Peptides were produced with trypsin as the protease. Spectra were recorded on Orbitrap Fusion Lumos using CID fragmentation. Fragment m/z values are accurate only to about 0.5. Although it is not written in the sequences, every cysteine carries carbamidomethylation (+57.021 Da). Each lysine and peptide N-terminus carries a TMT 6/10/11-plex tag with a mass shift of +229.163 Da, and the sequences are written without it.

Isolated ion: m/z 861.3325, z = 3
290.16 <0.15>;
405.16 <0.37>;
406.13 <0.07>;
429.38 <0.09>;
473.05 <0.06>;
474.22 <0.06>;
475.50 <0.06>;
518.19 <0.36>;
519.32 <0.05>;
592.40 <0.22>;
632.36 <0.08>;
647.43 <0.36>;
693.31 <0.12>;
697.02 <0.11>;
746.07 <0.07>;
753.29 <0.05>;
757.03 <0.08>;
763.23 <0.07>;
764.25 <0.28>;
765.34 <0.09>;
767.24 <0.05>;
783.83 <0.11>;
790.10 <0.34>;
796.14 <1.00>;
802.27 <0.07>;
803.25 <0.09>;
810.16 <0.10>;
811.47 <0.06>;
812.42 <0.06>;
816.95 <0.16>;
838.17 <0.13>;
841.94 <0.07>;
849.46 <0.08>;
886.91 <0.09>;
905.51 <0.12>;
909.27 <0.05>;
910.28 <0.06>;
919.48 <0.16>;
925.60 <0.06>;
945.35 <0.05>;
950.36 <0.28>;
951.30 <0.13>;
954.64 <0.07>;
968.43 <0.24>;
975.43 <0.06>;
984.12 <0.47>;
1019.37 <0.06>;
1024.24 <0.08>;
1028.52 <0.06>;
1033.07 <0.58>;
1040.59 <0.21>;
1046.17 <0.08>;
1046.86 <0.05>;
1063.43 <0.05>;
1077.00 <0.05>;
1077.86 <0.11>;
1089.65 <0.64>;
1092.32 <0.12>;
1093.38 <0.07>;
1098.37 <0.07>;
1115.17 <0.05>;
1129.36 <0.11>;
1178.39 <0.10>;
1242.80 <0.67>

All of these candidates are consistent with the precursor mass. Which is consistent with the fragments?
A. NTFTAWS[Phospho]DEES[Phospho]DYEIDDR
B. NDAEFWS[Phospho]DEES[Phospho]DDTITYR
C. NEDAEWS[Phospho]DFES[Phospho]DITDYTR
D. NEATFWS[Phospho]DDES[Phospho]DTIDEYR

Final answer: A, NTFTAWS[Phospho]DEES[Phospho]DYEIDDR. Compare the matched b and y ions: 14 for A, 1 for B, 1 for C and 4 for D.

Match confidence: confident, 99%
Fragment matches: y2 (290.16), y3 (405.16), y3 isotope (406.13), y4 (518.19), y4 isotope (519.32), b3 (592.40), b9-H3PO4++ (632.36), y5 (647.43), b4 (693.31), b10-H3PO4++ (697.02), b5 (764.25), b5 isotope (765.34), y6 (810.16), y12++ (816.95), b12-H3PO4++ (838.17), b12++ (886.91), b13-H3PO4++ (919.48), y14++ (945.35), b6 (950.36), b6 isotope (951.30), b13++ (968.43), b14-H3PO4++ (984.12), b7-H3PO4 (1019.37), b14++ (1033.07), b15-H3PO4++ (1040.59), b15++ (1089.65), y8 (1092.32), y8 isotope (1093.38)